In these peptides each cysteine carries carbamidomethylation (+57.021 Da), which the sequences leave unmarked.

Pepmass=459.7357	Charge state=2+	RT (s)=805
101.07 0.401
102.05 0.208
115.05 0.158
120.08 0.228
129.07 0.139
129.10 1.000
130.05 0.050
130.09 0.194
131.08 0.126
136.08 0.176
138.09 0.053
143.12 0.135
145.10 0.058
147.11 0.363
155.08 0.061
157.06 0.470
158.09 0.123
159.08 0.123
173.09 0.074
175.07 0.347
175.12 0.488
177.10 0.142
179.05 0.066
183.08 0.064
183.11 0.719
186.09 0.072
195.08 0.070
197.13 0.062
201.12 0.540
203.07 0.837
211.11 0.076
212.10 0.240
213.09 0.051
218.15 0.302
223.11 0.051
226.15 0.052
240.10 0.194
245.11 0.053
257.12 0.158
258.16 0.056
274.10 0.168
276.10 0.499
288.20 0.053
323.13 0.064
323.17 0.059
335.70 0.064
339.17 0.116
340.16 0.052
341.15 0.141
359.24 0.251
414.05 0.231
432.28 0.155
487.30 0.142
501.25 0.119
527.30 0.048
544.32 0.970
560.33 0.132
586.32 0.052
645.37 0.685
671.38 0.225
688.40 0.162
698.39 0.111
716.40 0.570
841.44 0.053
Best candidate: SDATGQALR
Assignment confidence: 0.99
Alternative assignments: none
Calculated monoisotopic mass: 917.4567 Da | Error: +0.2 ppm | Intensity explained: 38% | Neutral mass: 917.457 Da | Order taken from the database: S1-D2
Identified fragments: 175.12 (y1), 288.20 (y2), 359.24 (y3), 487.30 (y4), 544.32 (y5), 645.37 (y6), 716.40 (y7), 203.07 (b2), 274.10 (b3), 158.09 (y1-NH3), 527.30 (y5-NH3), 175.07 (a2), 257.12 (GQA internal), 101.07 (imm Q)

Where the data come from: Digestion protease: trypsin. Setup: Q Exactive, HCD.